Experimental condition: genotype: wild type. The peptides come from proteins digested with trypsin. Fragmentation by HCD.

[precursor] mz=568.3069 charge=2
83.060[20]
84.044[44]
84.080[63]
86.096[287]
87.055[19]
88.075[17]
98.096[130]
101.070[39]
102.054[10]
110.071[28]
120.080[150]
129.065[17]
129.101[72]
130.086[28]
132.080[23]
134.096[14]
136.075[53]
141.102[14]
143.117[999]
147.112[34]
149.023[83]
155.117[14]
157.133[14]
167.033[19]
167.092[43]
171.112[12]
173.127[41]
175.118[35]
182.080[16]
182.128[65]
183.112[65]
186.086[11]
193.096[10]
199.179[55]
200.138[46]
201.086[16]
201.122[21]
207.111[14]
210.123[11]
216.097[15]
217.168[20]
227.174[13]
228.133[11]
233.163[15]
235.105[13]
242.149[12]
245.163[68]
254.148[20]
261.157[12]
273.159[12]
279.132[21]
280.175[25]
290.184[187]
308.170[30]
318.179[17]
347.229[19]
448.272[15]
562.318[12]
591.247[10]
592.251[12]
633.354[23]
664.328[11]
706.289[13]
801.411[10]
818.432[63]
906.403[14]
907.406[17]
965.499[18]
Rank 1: (cam)-IFGQANTSLK - 75%; alternatively something else - 25%
Labelled peaks: y1 +K (147.112) | y3 +SL (347.229) | y4 +T (448.272) | y5 +N (562.318) | y6 +A (633.354) | y8 +GQ (818.432) | y9 +F (965.499) | b1 +(cam)-I (171.112) | b2 +F (318.179) | y1-18 (129.101) | y1-17 (130.086) | y8-17 (801.411) | a1 (143.117) | a2 (290.184) | int SL-28 (173.127) | int SL-18 (183.112) | int GQ (186.086) | int SL (201.122) | int NT (216.097) | Imm-Q-17 (84.044) | Imm-K-17 (84.080) | Imm-L/I (86.096) | Imm-N (87.055) | Imm-Q (101.070) | Imm-F (120.080)